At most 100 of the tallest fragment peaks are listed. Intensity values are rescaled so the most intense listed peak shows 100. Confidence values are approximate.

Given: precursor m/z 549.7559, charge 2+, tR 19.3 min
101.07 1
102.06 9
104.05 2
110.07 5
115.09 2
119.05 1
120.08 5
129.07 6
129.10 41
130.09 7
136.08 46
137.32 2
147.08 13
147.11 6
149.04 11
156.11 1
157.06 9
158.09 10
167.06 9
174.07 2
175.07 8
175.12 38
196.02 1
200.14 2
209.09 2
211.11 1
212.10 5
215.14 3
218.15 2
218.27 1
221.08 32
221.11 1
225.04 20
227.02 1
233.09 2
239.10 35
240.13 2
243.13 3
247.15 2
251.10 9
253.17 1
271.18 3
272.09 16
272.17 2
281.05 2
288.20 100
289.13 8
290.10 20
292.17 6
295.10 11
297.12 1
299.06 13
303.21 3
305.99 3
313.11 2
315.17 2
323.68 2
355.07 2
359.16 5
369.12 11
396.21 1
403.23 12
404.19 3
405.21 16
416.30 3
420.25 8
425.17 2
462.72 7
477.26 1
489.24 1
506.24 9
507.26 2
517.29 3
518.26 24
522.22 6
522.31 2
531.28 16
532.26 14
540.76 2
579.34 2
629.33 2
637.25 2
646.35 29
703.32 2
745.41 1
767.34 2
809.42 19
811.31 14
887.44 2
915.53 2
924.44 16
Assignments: 175.12 -> y1+ +R; 288.20 -> y2+ +L; 403.23 -> y3+ +D; 518.26 -> y4+ +D; 646.35 -> y5+ +K; 323.68 -> y5++; 809.42 -> y6+ +Y; 405.21 -> y6++; 924.44 -> y7+ +D; 462.72 -> y7++; 506.24 -> y8++ +S; 175.07 -> b2+ +SS; 290.10 -> b3+ +D; 811.31 -> b7+; 158.09 -> y1-NH3+; 271.18 -> y2-NH3+; 629.33 -> y5-NH3+; 315.17 -> y5-NH3++; 396.21 -> y6-H2O++; 157.06 -> b2-H2O+; 272.09 -> b3-H2O+; 147.08 -> a2+; 292.17 -> internal-YK; 359.16 -> internal-KDD; 522.22 -> internal-DYKD; 136.08 -> imm. Y
Candidate: SSDYKDDLR
How sure: secure
Competing matches: nothing close
Theoretical neutral mass: 1097.4989 Da; Error: -1.5 ppm; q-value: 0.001; Source protein: Stage II sporulation protein P (spoIIP, Q182F7); Location: 120-128; Taxon: Clostridioides difficile; Measured neutral mass: 1097.497 Da; Stretches of unproven order: none

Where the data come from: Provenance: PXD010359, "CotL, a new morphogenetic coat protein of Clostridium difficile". Source organism: Clostridioides difficile 630. Protease for the digest: trypsin. Mass spectrometer: Q Exactive HF. Fragmentation method: HCD.